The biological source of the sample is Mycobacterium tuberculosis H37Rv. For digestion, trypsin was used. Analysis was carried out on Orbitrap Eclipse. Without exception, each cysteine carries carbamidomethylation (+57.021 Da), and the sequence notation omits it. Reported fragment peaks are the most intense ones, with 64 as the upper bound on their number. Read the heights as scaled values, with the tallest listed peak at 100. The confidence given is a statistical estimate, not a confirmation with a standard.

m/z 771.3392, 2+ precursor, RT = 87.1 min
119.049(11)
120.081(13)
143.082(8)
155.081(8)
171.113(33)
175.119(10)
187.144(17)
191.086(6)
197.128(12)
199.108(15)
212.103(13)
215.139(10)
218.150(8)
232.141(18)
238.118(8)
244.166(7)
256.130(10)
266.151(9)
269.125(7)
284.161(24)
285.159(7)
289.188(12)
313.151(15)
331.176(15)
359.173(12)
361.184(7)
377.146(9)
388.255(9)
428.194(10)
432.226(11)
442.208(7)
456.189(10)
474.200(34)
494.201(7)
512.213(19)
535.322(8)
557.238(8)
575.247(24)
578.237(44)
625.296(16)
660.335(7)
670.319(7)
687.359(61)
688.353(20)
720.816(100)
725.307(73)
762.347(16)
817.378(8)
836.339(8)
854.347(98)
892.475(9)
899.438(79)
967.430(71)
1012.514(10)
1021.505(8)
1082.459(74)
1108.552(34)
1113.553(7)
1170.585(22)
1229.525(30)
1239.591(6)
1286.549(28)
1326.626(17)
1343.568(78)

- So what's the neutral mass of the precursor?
  1540.664 Da; that is (m/z − 1.00728) times 2.

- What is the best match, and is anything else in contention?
  TPGGFDIEFGCEGR - very strong

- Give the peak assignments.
  720.816: y13(2+), 854.347: y7, 1343.568: y12, 1082.459: y9, 725.307: y6, 967.430: y8, 578.237: y5, 474.200: int. PGGFD, 171.113: a2, 1229.525: y10, 1286.549: y11, 575.247: b6, 232.141: y2, 199.108: b2, 313.151: b4, 120.081: imm F, 212.103: int. PGG, 359.173: int. PGGF, 256.130: b3, 175.119: y1, 377.146: int. GGFD, 238.118: b3-H2O, 155.081: int. PG, 817.378: b8, 557.238: b6-H2O, 836.339: y7-H2O, 361.184: y3, 285.159: a4, 442.208: b5-H2O, 670.319: b7-H2O